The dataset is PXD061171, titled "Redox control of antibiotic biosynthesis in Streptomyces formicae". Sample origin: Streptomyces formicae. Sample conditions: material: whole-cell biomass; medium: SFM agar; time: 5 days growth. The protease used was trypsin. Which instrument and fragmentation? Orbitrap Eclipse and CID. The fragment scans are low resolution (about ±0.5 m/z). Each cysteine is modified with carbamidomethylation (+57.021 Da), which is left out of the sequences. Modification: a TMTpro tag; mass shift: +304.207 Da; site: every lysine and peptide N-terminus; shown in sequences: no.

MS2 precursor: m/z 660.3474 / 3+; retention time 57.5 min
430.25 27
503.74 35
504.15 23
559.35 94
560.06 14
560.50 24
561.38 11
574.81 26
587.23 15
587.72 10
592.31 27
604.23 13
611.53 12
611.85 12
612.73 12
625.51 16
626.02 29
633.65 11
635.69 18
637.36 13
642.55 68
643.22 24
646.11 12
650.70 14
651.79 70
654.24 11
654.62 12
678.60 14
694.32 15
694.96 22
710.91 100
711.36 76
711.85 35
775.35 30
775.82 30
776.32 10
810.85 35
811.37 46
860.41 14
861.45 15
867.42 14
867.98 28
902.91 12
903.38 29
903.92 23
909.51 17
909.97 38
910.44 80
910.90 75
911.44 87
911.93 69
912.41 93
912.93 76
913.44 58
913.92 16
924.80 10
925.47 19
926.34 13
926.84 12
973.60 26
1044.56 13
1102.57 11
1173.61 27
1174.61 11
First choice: TGEREELSVDEAIAR
Confidence: 99%
PTMs: only the fixed ones | Calculated monoisotopic mass: 1978.0292 Da | Mass error: -4.5 ppm | Matched intensity: 24% | Backbone bonds with an ion: 9 of 14 | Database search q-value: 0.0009 | Species: Streptomyces formicae | Observed mass: 1978.020 Da | Order taken from the database: T1-E3, R4-E5, S8-D10
Assigned peaks:
- y4, 430.25
- b6++, 503.74
- y5, 559.35
- b3, 592.31
- prec-H2O+++, 654.62
- y12++, 694.32
- b10++, 710.91
- b11++, 775.35
- b12++, 811.37
- y8, 860.41
- b13++, 867.42
- b14++, 902.91
- y9, 973.60
- y10, 1102.57